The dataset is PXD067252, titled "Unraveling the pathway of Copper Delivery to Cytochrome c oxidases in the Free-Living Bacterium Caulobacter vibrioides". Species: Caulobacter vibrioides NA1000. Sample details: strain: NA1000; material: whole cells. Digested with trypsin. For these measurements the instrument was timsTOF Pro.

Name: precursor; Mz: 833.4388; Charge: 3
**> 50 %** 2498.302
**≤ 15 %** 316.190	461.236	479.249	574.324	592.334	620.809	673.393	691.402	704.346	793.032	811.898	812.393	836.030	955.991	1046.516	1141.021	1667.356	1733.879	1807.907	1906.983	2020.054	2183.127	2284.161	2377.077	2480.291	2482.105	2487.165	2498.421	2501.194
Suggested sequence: TLTYLVGKPGLDGHSNGAEQIATR
How sure: 0.90
Modifications: none
Molecular formula: C108H176N32O36
Explained intensity: 81%
Protein: Methylmalonyl-CoA mutase MeaA-like protein (CCNA_03177, A0A0H3CCK3)
Order not shown by the fragments: T1-L2, G7-K8, P9-D12, G13-H14, S15-E19, Q20-R24
Ions assigned: precursor+ = 2498.30; y22+ = 2284.16; y18+ = 1807.91; y19+ = 1906.98; y21+ = 2183.13; b6+ = 691.40; y20+ = 2020.05; b4-H2O+ = 461.24; b19++ = 955.99; y16++ = 811.90; y10+ = 1046.52; b5-H2O+ = 574.32; y12++ = 620.81; b6-H2O+ = 673.39; b4+ = 479.25; b3+ = 316.19; y17-NH3+ = 1733.88; b5+ = 592.33